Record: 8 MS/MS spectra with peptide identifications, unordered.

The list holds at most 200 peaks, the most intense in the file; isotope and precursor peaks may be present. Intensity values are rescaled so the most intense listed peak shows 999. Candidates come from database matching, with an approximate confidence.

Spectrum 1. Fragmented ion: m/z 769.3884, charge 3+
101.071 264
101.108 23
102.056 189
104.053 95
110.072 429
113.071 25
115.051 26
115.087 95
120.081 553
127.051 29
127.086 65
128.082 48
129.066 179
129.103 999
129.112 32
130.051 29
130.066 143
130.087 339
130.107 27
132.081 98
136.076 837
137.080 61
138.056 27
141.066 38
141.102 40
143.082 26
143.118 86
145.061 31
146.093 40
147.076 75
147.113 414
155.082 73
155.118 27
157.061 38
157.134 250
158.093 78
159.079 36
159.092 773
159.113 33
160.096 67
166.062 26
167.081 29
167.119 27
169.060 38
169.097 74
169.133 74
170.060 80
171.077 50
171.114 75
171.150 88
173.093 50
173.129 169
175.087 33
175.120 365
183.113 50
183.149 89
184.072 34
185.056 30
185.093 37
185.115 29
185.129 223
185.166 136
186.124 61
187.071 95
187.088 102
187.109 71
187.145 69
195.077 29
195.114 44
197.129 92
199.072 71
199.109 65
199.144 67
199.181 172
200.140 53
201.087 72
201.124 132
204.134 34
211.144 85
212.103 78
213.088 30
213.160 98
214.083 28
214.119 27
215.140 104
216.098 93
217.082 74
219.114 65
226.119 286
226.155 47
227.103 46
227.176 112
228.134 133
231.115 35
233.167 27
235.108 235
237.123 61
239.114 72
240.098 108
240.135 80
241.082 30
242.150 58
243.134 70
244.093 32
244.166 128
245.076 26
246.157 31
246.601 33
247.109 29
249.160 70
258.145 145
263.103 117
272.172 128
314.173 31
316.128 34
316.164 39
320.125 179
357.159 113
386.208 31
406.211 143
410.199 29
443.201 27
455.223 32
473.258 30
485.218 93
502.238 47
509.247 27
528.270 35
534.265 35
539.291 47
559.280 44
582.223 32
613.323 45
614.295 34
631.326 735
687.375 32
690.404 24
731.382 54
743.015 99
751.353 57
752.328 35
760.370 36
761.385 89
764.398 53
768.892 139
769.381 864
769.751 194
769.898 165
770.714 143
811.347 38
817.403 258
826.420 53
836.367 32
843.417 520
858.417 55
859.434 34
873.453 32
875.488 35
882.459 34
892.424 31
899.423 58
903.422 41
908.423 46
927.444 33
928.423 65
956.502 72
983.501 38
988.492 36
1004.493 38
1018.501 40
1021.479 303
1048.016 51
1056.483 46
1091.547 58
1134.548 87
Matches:
1) KITFTDEGELVQQWPQMQK	fairly high, 90%
PTMs: none | Explained intensity: 32% | Order not fixed by the main ion series: K1-T5, D6-G8, V11-Q13, M17-Q18
Labelled peaks: 147.113: y1; 406.211: y3; 534.265: y4; 631.326: y5; 316.164: y5++; 817.403: y6; 858.417: y14++; 892.424: b8; 1021.479: b9; 1134.548: b10; 129.103: y1-H2O; 130.087: y1-NH3; 258.145: y2-NH3; 614.295: y5-NH3; 928.423: y7-NH3; 1056.483: y8-NH3; 502.238: b9-H2O++; 559.280: b10-NH3++; 101.108: a1; 357.159: internal-PQM; 443.201: internal-QQW; 485.218: internal-PQMQ; 101.071: Imm-Q; 102.056: Imm-E; 104.053: Imm-M; 120.081: Imm-F; 159.092: Imm-W; 160.096: Imm-W isotope

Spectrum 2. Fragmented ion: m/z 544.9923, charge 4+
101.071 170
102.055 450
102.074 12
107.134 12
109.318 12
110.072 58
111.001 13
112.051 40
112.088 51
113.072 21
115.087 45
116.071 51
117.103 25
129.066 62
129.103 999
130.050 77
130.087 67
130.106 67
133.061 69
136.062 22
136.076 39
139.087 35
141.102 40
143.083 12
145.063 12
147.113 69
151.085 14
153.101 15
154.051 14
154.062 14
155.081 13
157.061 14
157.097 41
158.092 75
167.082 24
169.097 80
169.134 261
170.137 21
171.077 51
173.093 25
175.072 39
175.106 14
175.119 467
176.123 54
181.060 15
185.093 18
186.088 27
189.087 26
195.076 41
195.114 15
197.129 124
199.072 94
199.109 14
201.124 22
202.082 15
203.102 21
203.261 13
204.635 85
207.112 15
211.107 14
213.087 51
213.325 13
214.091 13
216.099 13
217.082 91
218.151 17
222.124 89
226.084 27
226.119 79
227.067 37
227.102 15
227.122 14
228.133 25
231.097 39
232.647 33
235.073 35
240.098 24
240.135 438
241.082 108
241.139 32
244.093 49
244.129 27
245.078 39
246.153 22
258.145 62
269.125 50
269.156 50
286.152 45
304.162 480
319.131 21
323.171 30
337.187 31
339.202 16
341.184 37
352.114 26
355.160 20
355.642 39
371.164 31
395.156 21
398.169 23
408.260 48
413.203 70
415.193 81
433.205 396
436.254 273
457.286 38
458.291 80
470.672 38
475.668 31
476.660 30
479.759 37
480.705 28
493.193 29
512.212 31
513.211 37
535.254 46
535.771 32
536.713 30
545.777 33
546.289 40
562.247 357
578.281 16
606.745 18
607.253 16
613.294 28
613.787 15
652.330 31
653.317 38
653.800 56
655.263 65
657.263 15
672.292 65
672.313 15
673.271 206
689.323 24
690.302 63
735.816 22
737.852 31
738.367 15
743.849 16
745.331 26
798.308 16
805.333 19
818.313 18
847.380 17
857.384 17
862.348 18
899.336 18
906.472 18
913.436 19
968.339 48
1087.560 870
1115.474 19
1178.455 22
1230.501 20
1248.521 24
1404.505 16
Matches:
1) EKPVTDSNKDEEDQEEER	fairly high, 90%
PTMs: none | Explained intensity: 49% | Order not fixed by the main ion series: E1-K2, P3-V4, T5-K9, D10-E11
Labelled peaks: 175.119: y1; 304.162: y2; 433.205: y3; 562.247: y4; 690.302: y5; 805.333: y6; 1178.455: y9; 862.348: y14++; 480.705: y16++++; 258.145: b2; 415.193: b11+++; 158.092: y1-NH3; 286.152: y2-H2O; 672.292: y5-H2O; 673.271: y5-NH3; 240.135: b2-H2O; 337.187: b3-H2O; 169.097: b3-H2O++; 436.254: b4-H2O; 269.156: b5-H2O++; 652.330: b6-H2O; 653.317: b6-NH3; 613.294: b11-H2O++; 613.787: b11-NH3++; 735.816: b13-NH3++; 102.055: a1; 169.134: internal-PV-CO; 189.087: internal-TD-CO; 197.129: internal-PV; 199.072: internal-TD-H2O; 201.124: internal-VT; 202.082: internal-SN; 216.099: internal-DQ-CO; 217.082: internal-TD; 227.067: internal-DE-H2O; 244.093: internal-DQ; 244.129: internal-KD; 245.078: internal-DE; 413.203: internal-PVTD; 101.071: Imm-Q; 112.088: Imm-R-NH3; 102.074: Imm-Q isotope; 170.137: internal-PV-CO isotope; 176.123: y1 isotope; 241.139: b2-H2O isotope

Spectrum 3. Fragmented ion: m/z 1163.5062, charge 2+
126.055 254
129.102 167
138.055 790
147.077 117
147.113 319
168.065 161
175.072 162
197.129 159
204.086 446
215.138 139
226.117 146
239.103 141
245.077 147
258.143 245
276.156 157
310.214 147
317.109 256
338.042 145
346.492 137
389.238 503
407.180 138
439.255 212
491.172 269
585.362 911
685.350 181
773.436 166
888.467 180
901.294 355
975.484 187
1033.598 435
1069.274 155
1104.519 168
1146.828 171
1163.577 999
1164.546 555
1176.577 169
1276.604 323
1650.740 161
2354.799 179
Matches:
1) SSSNDSVDEETAESDTSPVLEK	fairly high, 90%
PTMs: none | Explained intensity: 42% | Order not fixed by the main ion series: S3-D5, S6-E10, T11-A12, T16-S17, P18-V19
Labelled peaks: 147.113: y1; 276.156: y2; 389.238: y3; 585.362: y5; 773.436: y7; 888.467: y8; 975.484: y9; 1104.519: y10; 1276.604: y12; 175.072: b2; 491.172: b5; 129.102: y1-H2O; 258.143: y2-H2O; 147.077: a2; 310.214: internal-PVL; 317.109: internal-SND; 439.255: internal-PVLE

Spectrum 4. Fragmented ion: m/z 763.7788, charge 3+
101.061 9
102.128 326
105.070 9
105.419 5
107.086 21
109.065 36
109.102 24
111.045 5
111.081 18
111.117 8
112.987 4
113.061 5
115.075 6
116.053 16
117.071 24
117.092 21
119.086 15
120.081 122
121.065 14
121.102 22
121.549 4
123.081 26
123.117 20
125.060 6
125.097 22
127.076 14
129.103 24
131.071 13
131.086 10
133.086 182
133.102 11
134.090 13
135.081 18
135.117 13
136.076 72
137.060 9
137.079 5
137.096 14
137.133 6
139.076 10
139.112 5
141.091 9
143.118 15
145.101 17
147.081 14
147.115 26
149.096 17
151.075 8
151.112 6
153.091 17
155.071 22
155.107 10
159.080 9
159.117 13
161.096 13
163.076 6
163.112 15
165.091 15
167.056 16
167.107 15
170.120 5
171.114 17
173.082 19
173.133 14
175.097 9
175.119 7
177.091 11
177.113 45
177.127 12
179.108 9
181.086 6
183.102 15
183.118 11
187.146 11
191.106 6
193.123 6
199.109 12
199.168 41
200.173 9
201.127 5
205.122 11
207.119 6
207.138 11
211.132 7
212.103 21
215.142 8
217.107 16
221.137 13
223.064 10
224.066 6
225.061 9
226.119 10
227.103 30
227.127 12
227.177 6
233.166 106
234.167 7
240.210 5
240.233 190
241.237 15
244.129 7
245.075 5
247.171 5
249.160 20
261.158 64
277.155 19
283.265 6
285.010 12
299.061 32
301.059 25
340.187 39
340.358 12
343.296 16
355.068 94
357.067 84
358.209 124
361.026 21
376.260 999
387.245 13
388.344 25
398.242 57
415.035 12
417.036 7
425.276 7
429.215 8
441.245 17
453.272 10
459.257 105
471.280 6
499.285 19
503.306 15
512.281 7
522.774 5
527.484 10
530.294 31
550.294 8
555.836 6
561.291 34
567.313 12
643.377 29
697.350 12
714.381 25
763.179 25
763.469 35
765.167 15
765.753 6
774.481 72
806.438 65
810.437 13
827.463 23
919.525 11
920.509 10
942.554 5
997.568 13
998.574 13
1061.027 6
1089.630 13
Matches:
1) FIPELINFLLGILYIATPNK	high, 98%
PTMs: none | Explained intensity: 19% | Order not fixed by the main ion series: F1-I2, E4-N7, F8-L10, G11-I12, T17-N19
Labelled peaks: 147.115: y1; 459.257: y4; 530.294: y5; 643.377: y6; 806.438: y7; 919.525: y8; 1089.630: y10; 261.158: b2; 358.209: b3; 827.463: b7; 129.103: y1-H2O; 244.129: y2-NH3; 441.245: y4-H2O; 512.281: y5-H2O; 810.437: b7-NH3; 233.166: a2; 120.081: Imm-F; 136.076: Imm-Y; 137.079: Imm-Y isotope; 234.167: a2 isotope

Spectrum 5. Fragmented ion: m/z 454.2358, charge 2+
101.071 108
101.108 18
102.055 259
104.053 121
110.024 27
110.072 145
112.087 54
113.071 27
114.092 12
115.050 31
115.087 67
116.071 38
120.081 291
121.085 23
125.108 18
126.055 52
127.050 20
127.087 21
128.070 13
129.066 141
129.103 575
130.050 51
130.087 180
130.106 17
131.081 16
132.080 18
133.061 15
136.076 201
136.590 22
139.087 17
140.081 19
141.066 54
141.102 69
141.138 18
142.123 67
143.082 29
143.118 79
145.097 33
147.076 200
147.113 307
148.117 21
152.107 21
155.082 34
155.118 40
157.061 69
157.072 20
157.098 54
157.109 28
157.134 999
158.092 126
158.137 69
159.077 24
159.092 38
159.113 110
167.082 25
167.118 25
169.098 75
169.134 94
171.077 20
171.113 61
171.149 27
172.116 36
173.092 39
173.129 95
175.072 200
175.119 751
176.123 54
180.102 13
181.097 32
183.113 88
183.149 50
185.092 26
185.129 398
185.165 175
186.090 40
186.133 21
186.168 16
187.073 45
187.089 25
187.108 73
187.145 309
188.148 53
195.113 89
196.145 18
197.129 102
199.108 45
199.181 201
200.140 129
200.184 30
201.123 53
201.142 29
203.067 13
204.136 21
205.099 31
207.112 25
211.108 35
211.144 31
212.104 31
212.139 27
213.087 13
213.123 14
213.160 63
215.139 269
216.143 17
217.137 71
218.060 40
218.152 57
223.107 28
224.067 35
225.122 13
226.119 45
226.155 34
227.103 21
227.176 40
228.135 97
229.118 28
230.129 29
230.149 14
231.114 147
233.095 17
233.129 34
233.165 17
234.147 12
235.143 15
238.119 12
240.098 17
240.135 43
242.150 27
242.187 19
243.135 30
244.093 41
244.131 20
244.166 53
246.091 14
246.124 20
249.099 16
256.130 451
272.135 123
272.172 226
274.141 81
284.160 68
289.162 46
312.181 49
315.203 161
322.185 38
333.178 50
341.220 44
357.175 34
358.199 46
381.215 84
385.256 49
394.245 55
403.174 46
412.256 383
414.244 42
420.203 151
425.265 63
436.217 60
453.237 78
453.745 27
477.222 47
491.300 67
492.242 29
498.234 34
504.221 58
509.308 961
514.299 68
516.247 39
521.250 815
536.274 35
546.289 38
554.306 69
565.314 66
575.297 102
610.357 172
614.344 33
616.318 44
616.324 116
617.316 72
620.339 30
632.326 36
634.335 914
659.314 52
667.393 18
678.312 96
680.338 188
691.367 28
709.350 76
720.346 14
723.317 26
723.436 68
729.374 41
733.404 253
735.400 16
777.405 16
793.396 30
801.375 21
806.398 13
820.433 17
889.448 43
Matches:
1) SSVLTMNR	high, 99%
PTMs: none | Explained intensity: 27% | Order not fixed by the main ion series: none
Labelled peaks: 175.119: y1; 289.162: y2; 420.203: y3; 521.250: y4; 634.335: y5; 733.404: y6; 820.433: y7; 175.072: b2; 274.141: b3; 157.109: y1-H2O; 158.092: y1-NH3; 272.135: y2-NH3; 403.174: y3-NH3; 504.221: y4-NH3; 616.324: y5-H2O; 358.199: y6-H2O++; 157.061: b2-H2O; 256.130: b3-H2O; 147.076: a2; 104.053: Imm-M; 112.087: Imm-R-NH3; 176.123: y1 isotope

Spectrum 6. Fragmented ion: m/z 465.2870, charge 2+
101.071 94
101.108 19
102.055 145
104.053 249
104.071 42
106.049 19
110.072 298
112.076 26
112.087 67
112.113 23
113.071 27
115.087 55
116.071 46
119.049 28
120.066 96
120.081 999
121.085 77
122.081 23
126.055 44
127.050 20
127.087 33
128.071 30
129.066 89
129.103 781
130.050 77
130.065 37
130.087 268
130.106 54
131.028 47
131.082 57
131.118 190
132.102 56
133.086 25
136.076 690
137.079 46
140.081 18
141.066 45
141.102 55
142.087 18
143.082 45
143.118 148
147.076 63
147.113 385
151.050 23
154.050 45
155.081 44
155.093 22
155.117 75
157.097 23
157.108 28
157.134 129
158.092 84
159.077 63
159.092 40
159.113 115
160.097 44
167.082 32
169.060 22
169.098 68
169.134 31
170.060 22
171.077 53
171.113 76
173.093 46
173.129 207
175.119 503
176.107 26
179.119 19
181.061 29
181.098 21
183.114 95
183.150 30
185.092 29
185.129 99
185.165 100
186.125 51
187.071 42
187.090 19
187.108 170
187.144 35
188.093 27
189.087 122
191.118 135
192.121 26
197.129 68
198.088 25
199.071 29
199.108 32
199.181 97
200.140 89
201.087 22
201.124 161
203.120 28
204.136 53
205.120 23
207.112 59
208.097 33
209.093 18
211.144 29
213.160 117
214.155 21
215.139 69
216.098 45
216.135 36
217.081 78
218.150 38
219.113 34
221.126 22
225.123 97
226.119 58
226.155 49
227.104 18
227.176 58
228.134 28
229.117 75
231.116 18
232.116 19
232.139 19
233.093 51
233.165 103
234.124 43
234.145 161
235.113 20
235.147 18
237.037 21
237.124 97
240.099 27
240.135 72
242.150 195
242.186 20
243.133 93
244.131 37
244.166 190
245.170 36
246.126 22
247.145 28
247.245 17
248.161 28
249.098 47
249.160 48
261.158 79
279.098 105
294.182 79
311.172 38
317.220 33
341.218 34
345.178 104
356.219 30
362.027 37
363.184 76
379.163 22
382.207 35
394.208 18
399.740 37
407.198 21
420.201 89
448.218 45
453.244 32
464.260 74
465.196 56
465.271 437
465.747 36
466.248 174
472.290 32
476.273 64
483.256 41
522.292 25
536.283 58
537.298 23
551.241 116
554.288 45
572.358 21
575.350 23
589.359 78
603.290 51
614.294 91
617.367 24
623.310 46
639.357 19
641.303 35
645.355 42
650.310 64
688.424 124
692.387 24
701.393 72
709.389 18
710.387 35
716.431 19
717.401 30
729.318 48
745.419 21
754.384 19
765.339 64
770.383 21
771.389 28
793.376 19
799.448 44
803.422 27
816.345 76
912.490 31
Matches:
1) LQVLIESK	fairly high, 90%
PTMs: none | Explained intensity: 18% | Order not fixed by the main ion series: L1-Q2
Labelled peaks: 147.113: y1; 234.145: y2; 363.184: y3; 476.273: y4; 589.359: y5; 688.424: y6; 242.150: b2; 341.218: b3; 129.103: y1-H2O; 130.087: y1-NH3; 216.135: y2-H2O; 345.178: y3-H2O; 399.740: y7-H2O++; 225.123: b2-NH3; 214.155: a2; 101.071: Imm-Q; 101.108: Imm-K; 102.055: Imm-E; 235.147: y2 isotope

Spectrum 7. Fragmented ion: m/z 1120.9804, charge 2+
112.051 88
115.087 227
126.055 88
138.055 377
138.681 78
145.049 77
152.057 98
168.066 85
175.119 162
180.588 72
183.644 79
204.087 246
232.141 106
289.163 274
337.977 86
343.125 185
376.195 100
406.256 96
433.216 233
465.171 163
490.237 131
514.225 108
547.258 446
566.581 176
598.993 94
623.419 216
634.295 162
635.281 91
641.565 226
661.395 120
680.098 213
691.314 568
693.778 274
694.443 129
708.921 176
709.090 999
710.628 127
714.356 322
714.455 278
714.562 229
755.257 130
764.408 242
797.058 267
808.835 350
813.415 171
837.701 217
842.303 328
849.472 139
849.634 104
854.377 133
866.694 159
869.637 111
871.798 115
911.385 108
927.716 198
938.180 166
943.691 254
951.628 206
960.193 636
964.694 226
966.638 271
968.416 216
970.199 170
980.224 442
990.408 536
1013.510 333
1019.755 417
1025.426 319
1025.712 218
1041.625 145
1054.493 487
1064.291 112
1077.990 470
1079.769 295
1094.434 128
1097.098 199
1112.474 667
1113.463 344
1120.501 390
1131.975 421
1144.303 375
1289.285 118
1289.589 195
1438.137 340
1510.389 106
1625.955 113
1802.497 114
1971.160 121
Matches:
1) LGGPC[+58.0055]PPSSNSGISATC[+58.0055]YGSGGR	fairly high, 90%
Labelled peaks: 175.119: y1; 232.141: y2; 289.163: y3; 376.195: y4; 433.216: y5; 854.377: b9; 968.416: b10; 1112.474: b12

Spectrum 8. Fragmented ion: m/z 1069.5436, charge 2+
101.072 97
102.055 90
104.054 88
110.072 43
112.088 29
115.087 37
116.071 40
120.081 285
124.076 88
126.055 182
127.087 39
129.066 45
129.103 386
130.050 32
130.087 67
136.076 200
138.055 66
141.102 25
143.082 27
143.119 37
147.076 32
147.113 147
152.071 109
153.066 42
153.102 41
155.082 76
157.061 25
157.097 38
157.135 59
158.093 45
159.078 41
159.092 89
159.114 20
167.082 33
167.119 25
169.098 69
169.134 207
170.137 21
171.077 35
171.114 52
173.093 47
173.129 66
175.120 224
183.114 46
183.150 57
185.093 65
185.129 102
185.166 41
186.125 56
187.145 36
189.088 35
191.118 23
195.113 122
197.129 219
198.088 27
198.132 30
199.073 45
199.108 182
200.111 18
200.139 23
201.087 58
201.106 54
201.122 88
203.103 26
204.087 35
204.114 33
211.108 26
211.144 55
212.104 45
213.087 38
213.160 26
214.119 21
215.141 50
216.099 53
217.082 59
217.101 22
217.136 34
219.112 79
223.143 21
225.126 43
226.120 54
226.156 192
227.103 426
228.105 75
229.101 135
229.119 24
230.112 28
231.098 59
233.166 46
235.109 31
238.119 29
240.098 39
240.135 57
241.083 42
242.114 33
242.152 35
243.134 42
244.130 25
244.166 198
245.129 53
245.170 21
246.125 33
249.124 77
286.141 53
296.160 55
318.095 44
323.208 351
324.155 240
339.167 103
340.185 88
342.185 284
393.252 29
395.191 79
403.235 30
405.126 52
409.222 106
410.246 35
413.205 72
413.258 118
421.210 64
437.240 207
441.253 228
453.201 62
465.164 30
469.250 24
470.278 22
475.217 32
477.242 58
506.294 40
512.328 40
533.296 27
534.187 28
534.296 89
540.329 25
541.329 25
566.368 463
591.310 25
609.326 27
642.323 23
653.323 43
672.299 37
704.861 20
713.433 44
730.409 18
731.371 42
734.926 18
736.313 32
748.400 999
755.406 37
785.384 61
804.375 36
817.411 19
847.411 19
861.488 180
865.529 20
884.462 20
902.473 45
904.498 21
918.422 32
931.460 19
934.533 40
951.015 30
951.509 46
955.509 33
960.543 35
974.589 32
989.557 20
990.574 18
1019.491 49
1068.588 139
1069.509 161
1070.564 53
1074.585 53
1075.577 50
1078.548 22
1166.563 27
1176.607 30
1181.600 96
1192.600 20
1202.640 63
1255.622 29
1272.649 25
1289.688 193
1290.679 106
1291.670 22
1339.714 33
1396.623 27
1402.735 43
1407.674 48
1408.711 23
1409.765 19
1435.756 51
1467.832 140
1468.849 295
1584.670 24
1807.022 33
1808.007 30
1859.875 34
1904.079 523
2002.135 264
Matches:
1) LASSDDFISQNVIPLEAYR	fairly high, 90%
PTMs: none | Explained intensity: 22% | Order not fixed by the main ion series: L1-A2, S3-F7, P14-E16, A17-Y18
Labelled peaks: 175.120: y1; 409.222: y3; 748.400: y6; 861.488: y7; 960.543: y8; 1074.585: y9; 1202.640: y10; 1289.688: y11; 185.129: b2; 736.313: b7; 158.093: y1-NH3; 731.371: y6-NH3; 1272.649: y11-NH3; 167.119: b2-H2O; 918.422: b9-H2O; 157.135: a2; 244.166: a3; 318.095: internal-SDD; 340.185: internal-PLE; 405.126: internal-SSDD; 465.164: internal-SDDF; 101.072: Imm-Q; 102.055: Imm-E; 112.088: Imm-R-NH3; 120.081: Imm-F; 136.076: Imm-Y; 245.170: a3 isotope

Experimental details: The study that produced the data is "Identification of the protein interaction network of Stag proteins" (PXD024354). The biological source of the sample is Homo sapiens. The enzyme used for digestion was trypsin. The data come from Q Exactive. Where isotope peaks gave a fragment's charge, it was converted to its singly charged m/z.